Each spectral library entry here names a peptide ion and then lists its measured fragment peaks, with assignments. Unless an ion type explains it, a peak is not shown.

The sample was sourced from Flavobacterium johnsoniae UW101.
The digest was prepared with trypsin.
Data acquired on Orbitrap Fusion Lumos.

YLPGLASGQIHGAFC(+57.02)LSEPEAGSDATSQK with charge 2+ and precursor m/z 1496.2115
249.160 -> 12.9 <a2>
258.145 -> 12.3 <y2-17>
268.165 -> 14.9 <int. LPG>
277.154 -> 6.8 <b2>
339.202 -> 12.8 <int. PGLA>
362.203 -> 26.9 <y3>
463.251 -> 24.8 <y4>
534.288 -> 36.0 <y5>
736.346 -> 13.2 <y7>
793.369 -> 31.0 <y8>
864.407 -> 26.3 <y9>
887.458 -> 11.8 <b9>
1072.484 -> 10.4 <y11-18>
1090.501 -> 100.0 <y11>
1137.601 -> 19.9 <b11>
1194.624 -> 8.7 <b12>
1219.542 -> 10.1 <y12>
1265.658 -> 7.5 <b13>
1266.669 -> 10.9 <b13 13C>
1306.577 -> 8.8 <y13>
1307.585 -> 9.7 <y13 13C>
1358.141 -> 12.9 <y27^2>
1579.681 -> 9.8 <y15>
1580.683 -> 11.6 <y15 13C>
1854.807 -> 10.4 <y18>
1991.882 -> 12.6 <y19>
Probability: 99%

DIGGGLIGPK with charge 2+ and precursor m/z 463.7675
129.102 -> 1.5 <y1-18>
147.112 -> 1.3 <y1>
201.123 -> 100.0 <a2>
226.154 -> 2.6 <y2-18>
229.118 -> 8.7 <b2>
244.165 -> 8.6 <y2>
285.155 -> 5.6 <int. IGGG>
301.186 -> 20.0 <y3>
414.270 -> 8.3 <y4>
584.373 -> 3.1 <y6>
641.396 -> 6.7 <y7>
698.417 -> 77.6 <y8>
Probability: 99%

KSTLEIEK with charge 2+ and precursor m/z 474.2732
102.055 -> 11.0 <imm E>
129.102 -> 100.0 <y1-18>
130.086 -> 20.1 <y1-17>
147.112 -> 39.3 <y1>
243.133 -> 6.4 <int. LE>
258.145 -> 21.6 <y2-18>
276.155 -> 21.7 <y2>
389.238 -> 12.3 <y3>
431.213 -> 17.0 <int. STLE>
465.763 -> 10.7 <p-17^2>
518.281 -> 14.1 <y4>
559.311 -> 12.1 <b5>
631.367 -> 11.7 <y5>
732.411 -> 37.5 <y6>
819.444 -> 79.2 <y7>
Probability: 99%